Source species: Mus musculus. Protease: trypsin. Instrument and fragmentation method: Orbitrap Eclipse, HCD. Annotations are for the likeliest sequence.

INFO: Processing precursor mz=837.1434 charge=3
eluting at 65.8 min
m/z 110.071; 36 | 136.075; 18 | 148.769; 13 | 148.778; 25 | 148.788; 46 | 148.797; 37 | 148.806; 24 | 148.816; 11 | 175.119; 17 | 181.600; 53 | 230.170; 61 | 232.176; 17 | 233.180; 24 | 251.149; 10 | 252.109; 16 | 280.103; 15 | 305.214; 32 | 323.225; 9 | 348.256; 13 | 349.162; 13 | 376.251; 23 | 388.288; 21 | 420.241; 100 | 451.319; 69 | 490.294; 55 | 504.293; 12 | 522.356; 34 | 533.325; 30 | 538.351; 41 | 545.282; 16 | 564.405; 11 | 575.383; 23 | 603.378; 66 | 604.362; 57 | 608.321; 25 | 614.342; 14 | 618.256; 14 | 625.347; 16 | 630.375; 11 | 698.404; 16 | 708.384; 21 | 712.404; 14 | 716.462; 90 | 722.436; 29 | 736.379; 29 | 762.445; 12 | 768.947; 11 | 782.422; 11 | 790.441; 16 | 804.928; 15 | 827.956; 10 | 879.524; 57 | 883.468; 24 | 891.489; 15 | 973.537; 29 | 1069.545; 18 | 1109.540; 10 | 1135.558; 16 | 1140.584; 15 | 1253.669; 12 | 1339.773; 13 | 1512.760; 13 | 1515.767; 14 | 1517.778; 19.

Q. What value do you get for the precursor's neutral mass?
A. That works out to 2508.408 Da: (m/z − 1.00728) × 3.

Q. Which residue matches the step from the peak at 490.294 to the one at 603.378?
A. The gap equals 113.084 and corresponds to leucine or isoleucine (L/I), which has a residue mass of 113.084.

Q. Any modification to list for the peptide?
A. Modified: yes (a TMTpro tag on the N-terminus and a TMTpro tag on K18).

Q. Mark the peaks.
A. 451.319 (y1 +K[TMTpro]) | 522.356 (y2 +A) | 722.436 (y4 +AE) | 973.537 (y6 +HN) | 1339.773 (y10) | 376.251 (b1 +[TMTpro]-A) | 490.294 (b2 +N) | 603.378 (b3 +I) | 716.462 (b4 +I) | 879.524 (b5 +Y) | 614.342 (b9^2) | 712.404 (b11^2 +PV) | 768.947 (b12^2 +I) | 348.256 (a1) | 575.383 (a3) | 252.109 (int GHG) | 349.162 (int PGHG) | 545.282 (int PGHGPV) | 110.071 (immonium H) | 136.075 (immonium Y) | 305.214 (cleaved tag)

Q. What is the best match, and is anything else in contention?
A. [TMTpro]-ANIIYPGHGPVIHNAEAK[TMTpro]
Probability: 99%
Probable co-eluting peptide: [TMTpro]-DIAWTEDSK[TMTpro]/2 at m/z 836.96, with 533.325 (b2) | 538.351 (y2) | 604.362 (b3) | 782.422 (y4) | 790.441 (b4) | 883.468 (y5) | 891.489 (b5) | 1069.545 (y6) | 1135.558 (b7) | 1140.584 (y7) | 1253.669 (y8)